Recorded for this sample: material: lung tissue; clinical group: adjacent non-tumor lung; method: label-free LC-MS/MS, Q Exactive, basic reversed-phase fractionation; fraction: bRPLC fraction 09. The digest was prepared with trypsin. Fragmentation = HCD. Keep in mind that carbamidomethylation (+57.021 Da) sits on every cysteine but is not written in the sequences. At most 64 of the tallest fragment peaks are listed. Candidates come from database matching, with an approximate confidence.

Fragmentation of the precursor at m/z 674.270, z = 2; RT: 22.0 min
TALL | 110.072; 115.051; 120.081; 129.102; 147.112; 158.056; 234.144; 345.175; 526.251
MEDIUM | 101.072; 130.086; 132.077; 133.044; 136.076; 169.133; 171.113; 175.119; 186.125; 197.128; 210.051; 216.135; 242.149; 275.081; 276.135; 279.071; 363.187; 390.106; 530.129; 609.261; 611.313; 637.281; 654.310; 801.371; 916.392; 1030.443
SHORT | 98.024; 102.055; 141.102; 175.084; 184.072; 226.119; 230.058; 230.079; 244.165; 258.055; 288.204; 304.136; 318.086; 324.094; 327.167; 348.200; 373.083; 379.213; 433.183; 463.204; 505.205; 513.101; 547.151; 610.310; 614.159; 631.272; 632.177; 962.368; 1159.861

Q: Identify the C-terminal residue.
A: Residue: lysine (K).

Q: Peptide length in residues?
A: The peptide is 10 residues long.

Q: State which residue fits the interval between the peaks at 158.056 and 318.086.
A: It works out to 160.030, which fits cysteine (C) with carbamidomethylation (residue mass 160.031).

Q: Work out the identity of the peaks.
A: y2 at 234.14; y1-H2O at 129.10; y4 at 526.25; F immonium at 120.08; y1 at 147.11; b1 at 158.06; y3-H2O at 345.18; C(cam) immonium at 133.04; y5-NH3 at 637.28; y3 at 363.19; Y immonium at 136.08; y1-NH3 at 130.09; int(CND) at 390.11; int(CN) at 275.08; y2-H2O at 216.14; Q immonium at 101.07; y6 at 801.37; y8 at 1030.44; int(FQ) at 276.14; b4-NH3 at 530.13; y7 at 916.39; y5 at 654.31; E immonium at 102.06; int(NDFQ) at 505.21; b2 at 318.09; b4 at 547.15

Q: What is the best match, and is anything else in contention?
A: (carb)-NCNDFQYESK
Confidence: secure

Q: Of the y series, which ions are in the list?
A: y1, y2, y3, y4, y5, y6, y7 and y8.